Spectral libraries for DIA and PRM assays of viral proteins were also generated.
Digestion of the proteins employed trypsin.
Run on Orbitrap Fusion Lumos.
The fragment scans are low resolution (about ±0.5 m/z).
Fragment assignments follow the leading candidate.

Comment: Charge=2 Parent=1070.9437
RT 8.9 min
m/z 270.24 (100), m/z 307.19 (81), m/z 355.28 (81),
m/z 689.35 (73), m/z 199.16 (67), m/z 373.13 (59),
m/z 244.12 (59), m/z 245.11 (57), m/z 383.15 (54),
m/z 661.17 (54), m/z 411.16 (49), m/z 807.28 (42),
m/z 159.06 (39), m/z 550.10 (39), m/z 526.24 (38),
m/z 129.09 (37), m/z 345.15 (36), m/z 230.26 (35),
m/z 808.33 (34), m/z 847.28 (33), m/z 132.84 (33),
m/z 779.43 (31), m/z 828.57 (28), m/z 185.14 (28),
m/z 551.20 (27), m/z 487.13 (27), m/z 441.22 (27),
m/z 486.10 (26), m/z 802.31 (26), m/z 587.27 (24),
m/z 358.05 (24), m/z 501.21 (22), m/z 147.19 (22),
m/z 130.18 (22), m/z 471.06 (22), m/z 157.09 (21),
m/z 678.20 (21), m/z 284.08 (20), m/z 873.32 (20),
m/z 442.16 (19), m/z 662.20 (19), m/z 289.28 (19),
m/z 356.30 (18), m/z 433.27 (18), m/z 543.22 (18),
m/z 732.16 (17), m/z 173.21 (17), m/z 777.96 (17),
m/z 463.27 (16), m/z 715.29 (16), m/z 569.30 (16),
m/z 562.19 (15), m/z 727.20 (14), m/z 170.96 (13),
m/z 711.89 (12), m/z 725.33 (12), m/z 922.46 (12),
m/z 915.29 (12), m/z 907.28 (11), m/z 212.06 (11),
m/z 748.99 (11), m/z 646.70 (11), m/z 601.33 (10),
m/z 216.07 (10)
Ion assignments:
- 147.19: y(1)
- 307.19: y(2)
- 678.20: y(5)
- 807.28: y(6)
- 922.46: y(7)
- 777.96: y(12)++
- 129.09: b(2)
- 244.12: b(3)
- 373.13: b(4)
- 486.10: b(5)
- 587.27: b(6)
- 715.29: b(7)
- 569.30: b(6)-H2O
- 216.07: a(3)
- 345.15: a(4)
- 159.06: imm. W
Ranking:
1) AGDELTKMEDEDEQGWC(cam)K 99%
Modified residues: carbamidomethylation on C17
Molecular formula: C87H133N23O36S2
Intensity explained: 27%
Bond coverage: 11 of 17
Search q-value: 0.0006
Precursor neutral mass: 2139.873 Da